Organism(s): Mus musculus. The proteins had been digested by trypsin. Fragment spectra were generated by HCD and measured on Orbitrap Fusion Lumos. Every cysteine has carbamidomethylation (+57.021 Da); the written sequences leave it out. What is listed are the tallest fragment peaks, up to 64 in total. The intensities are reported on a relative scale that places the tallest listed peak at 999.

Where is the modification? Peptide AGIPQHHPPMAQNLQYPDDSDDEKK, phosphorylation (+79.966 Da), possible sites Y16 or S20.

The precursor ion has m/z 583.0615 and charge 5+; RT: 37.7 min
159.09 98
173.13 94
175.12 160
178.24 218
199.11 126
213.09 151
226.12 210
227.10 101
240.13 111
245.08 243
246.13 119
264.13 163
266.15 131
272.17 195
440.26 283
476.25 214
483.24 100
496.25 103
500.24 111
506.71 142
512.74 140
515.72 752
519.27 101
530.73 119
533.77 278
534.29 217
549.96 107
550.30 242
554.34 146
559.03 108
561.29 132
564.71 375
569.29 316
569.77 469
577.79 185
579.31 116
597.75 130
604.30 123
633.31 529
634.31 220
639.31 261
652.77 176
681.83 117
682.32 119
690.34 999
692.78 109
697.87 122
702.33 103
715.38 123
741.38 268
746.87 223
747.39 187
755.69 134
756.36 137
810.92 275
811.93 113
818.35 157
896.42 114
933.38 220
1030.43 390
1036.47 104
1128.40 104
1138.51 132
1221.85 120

Evidence: y9^2+ at 564.71 and y9 at 1128.40. Fits S20. Does not fit Y16. The site is S20, and the peptide is written AGIPQHHPPMAQNLQYPDDS(ph)DDEKK.

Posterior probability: 99%
Annotation: 519.27: y4 | 634.31: y5 | 1128.40: y9 | 564.71: y9^2+ | 741.38: b7 | 533.77: b10^2+ | 569.29: b11^2+ | 633.31: b12^2+ | 690.34: b13^2+ | 746.87: b14^2+ | 810.92: b15^2+ | 818.35: y7-H3PO4 | 933.38: y8-H3PO4 | 1030.43: y9-H3PO4 | 515.72: y9-H3PO4^2+ | 681.83: b13-NH3^2+ | 213.09: internal PD | 226.12: internal PQ | 245.08: internal DE | 500.24: internal PQHH | 682.32: b13-NH3^2+ M+1